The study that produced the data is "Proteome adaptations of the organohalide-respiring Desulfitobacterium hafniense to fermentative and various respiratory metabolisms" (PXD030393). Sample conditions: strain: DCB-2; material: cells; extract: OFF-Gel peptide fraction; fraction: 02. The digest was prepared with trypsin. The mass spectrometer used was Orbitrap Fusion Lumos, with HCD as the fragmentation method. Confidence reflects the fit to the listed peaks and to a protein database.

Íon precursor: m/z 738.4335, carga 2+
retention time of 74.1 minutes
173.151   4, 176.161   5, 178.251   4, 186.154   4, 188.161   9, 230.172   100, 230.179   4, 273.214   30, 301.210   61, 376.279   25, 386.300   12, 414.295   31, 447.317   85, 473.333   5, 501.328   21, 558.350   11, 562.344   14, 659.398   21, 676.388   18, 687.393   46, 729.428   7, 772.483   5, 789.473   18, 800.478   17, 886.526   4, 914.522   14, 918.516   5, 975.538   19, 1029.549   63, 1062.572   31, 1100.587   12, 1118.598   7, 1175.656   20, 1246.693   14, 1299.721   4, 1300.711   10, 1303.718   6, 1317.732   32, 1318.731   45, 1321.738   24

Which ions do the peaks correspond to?
tag ion	230.172
a1	273.214
b1	301.210
y1	376.279
a2	386.300
b2	414.295
y2	447.317
a3	473.333
b3	501.328
b4	558.350
y3	562.344
a5	659.398
y4	676.388
b5	687.393
parent-H2O^2	729.428
a6	772.483
y5	789.473
b6	800.478
a7	886.526
b7	914.522
y6	918.516
y7	975.538
b8	1029.549
y8	1062.572
b9	1100.587
y9	1175.656

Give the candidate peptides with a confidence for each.
[TMT6plex]-ALSGELNDAK[TMT6plex]
Estimated confidence: 99%
Could also be: none

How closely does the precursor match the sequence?
The computed m/z is 738.4271; the error is therefore +8.6 ppm.

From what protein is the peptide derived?
NUDIX hydrolase (Dhaf_3464, B8FQ21), residues 168 to 177.

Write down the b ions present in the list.
b1, b2, b3, b4, b5, b6, b7, b8 and b9.

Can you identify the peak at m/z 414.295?
Assignment for m/z 414.295: b2, i.e. the first 2 residues (AL), charge 1+.